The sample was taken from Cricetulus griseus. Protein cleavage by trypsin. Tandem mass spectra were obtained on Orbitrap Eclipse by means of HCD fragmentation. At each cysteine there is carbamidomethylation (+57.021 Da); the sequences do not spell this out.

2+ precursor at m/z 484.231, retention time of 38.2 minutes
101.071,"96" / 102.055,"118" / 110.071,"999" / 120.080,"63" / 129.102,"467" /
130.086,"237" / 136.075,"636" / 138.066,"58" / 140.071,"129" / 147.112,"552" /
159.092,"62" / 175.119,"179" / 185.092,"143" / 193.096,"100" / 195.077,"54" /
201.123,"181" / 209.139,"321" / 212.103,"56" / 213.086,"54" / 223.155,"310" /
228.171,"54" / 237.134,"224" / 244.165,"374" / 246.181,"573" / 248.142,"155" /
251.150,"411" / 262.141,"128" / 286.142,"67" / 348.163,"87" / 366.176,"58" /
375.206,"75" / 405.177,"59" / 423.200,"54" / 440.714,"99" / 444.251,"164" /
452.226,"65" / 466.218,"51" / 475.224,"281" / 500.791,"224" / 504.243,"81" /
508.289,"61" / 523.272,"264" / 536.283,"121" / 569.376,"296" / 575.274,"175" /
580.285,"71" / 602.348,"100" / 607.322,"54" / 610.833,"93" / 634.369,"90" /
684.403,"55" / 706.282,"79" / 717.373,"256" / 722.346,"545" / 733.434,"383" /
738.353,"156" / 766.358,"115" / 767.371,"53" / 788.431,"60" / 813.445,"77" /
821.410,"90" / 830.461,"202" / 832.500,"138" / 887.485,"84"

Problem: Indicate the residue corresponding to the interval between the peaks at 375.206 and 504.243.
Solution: Between the peaks lies a gap of 129.037, matching glutamate (E), for which the residue mass is 129.043.

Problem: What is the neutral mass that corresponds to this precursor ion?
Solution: In daltons, 966.447, from (m/z − 1.00728) × 2.

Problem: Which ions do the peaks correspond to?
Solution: 147.112 [y1+ +K], 244.165 [y2+ +P], 375.206 [y3+ +M], 504.243 [y4+ +E], 575.274 [y5+ +A], 738.353 [y6+ +Y], 129.102 [y1-H2O+], 130.086 [y1-NH3+], 212.103 [b2-H2O+], 213.086 [b2-NH3+], 706.282 [b6-H2O+], 101.071 [a1+], 475.224 [parent-H2O++], 102.055 [immonium E], 136.075 [immonium Y]

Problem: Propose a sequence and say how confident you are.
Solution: QTYAEMPK (confidence 99%)

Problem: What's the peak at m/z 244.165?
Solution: m/z 244.165 = y2+; the last 2 residues (PK), charge 1+.

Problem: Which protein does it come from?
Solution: Inosine triphosphate pyrophosphatase (Itpa, A0A9J7G5M3), residues 162 to 169.

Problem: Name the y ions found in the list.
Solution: y1, y2, y3, y4, y5 and y6.

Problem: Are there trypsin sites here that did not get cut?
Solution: None were missed.